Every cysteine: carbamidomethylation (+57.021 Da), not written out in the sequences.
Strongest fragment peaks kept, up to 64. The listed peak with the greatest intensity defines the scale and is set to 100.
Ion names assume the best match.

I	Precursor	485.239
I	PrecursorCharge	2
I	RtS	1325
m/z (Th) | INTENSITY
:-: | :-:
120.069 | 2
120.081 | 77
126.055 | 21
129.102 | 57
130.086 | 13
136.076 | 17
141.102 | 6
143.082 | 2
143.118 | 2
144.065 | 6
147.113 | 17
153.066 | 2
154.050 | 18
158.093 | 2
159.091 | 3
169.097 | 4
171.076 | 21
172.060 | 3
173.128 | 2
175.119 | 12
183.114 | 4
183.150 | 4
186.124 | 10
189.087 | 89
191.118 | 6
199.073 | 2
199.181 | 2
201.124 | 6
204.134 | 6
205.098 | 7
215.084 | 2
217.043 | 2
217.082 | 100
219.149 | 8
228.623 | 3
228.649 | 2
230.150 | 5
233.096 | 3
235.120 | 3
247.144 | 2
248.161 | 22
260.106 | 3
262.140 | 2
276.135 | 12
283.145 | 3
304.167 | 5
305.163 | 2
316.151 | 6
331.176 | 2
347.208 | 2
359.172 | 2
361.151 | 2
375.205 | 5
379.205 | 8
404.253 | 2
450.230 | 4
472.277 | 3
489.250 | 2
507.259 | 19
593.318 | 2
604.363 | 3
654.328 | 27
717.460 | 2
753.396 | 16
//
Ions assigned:
* 147.113 = y1 +K
* 248.161 = y2 +T
* 379.205 = y3 +M
* 507.259 = y5 +GA
* 654.328 = y6 +F
* 753.396 = y7 +V
* 217.082 = b2 +SE
* 316.151 = b3 +V
* 129.102 = y1-18
* 130.086 = y1-17
* 230.150 = y2-18
* 489.250 = y5-18
* 199.073 = b2-18
* 189.087 = a2
* 205.098 = internal FG
* 215.084 = internal MT-18
* 219.149 = internal VF-28
* 233.096 = internal MT
* 247.144 = internal VF
* 260.106 = internal GAM
* 276.135 = internal FGA
* 304.167 = internal VFG
* 361.151 = internal GAMT
* 375.205 = internal VFGA
* 120.081 = imm. F
Peptide call: SEVFGAMTK (secure)
Intensity explained: 72%
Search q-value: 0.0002
Precursor neutral mass: 968.463 Da
Residues the ladder does not order: S1-E2, G5-A6

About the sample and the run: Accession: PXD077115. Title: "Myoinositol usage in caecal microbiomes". Derived from Gallus gallus. The study asks how gut bacteria of laying hens use myo-inositol, using anaerobic enrichment cultures from ileal and caecal digesta of three hens grown in minimal medium without myo-inositol, with unlabelled myo-inositol or with 13C-labelled myo-inositol. Cultures were sampled over a 36 h time course for metaproteomics with protein stable-isotope probing and 13C-NMR metabolomics. Sample details: material: enrichment culture cell pellet from caecal digesta; treatment: 13C-labelled myo-inositol, 1 mM; dose: 1 mM; time: 8 hour incubation; medium: anaerobic minimal medium, 39 °C. Peptides were produced with trypsin as the protease. The measurements used Q Exactive HF as the mass spectrometer and HCD for fragmentation.